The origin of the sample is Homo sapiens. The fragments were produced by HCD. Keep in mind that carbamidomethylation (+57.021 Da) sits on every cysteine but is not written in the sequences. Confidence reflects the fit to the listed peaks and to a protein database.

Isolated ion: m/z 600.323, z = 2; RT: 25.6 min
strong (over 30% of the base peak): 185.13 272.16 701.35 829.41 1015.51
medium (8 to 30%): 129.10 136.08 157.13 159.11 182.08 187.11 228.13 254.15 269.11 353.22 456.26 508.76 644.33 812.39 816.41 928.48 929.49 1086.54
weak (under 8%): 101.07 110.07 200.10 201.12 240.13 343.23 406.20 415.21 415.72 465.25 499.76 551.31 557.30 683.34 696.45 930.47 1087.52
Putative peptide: IASVQGSTPSPR
Confidence in the match: 99%
Chemical formula: C50H86N16O18; Calculated mass: 1198.6306 Da; Matched intensity: 70%; Bonds covered: 8 of 11; From protein: E3 SUMO-protein ligase RanBP2 (RANBP2, P49792)
Ion assignments: 829.41: y8, 701.35: y7, 1015.51: y10, 272.16: b3, 185.13: b2, 254.15: b3-H2O, 456.26: y4, 159.11: internal SV-CO, 157.13: a2, 1086.54: y11, 812.39: y8-NH3, 187.11: internal SV, 353.22: b4-H2O, 644.33: y6, 228.13: internal VQ, 406.20: y8-H2O++, 557.30: y5, 415.21: y8++, 683.34: y7-H2O, 101.07: imm Q